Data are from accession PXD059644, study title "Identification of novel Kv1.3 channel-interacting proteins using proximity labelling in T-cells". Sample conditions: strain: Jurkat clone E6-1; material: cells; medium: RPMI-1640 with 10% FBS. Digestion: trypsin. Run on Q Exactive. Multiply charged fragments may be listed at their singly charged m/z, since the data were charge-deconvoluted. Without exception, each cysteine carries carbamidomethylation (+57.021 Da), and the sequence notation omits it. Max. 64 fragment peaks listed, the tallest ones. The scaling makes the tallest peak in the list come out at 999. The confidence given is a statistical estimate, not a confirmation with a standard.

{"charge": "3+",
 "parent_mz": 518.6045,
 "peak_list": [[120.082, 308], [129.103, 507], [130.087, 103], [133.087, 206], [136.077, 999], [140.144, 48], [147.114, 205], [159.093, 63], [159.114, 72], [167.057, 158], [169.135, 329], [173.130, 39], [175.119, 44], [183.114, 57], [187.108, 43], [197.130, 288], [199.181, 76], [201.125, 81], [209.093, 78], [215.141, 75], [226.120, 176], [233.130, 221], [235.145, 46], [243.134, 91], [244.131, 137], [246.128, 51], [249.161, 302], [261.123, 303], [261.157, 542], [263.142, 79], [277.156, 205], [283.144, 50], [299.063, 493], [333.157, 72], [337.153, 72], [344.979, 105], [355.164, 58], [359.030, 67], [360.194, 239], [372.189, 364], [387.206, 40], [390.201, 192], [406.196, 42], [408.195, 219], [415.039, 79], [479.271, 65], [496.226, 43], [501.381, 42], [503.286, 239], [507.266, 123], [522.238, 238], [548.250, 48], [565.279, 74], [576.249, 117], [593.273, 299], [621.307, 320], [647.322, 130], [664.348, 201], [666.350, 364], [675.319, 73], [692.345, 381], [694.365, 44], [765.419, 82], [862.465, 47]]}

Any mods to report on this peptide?
No modifications to list.

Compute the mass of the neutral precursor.
1552.792 Da, from (m/z − 1.00728) × 3.

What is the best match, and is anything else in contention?
VPYFNAPVYLENK [99%]

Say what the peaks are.
120.082 (imm F), 129.103 (y1-H2O), 130.087 (y1-NH3), 136.077 (imm Y), 147.114 (y1), 169.135 (a2), 197.130 (b2), 215.141 (internal LE-CO), 233.130 (internal PY-CO), 235.145 (internal VY-CO), 243.134 (internal LE), 244.131 (y2-NH3), 249.161 (internal YL-CO), 261.123 (internal PY), 261.157 (y2), 263.142 (internal VY), 277.156 (internal YL), 283.144 (internal NAP), 333.157 (internal FNA), 360.194 (b3), 372.189 (y3-H2O), 390.201 (y3), 408.195 (internal PYF), 479.271 (a4), 503.286 (y4), 507.266 (b4), 522.238 (internal PYFN), 593.273 (internal PYFNA), 621.307 (b5), 664.348 (a6), 666.350 (y5), 675.319 (b6-NH3), 692.345 (b6), 765.419 (y6), 862.465 (y7)

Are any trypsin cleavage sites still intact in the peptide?
Count: 0.

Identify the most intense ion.
The ion observed at m/z 136.077 is imm Y. It represents the immonium ion of tyrosine.

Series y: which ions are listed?
y1, y2, y3, y4, y5, y6 and y7.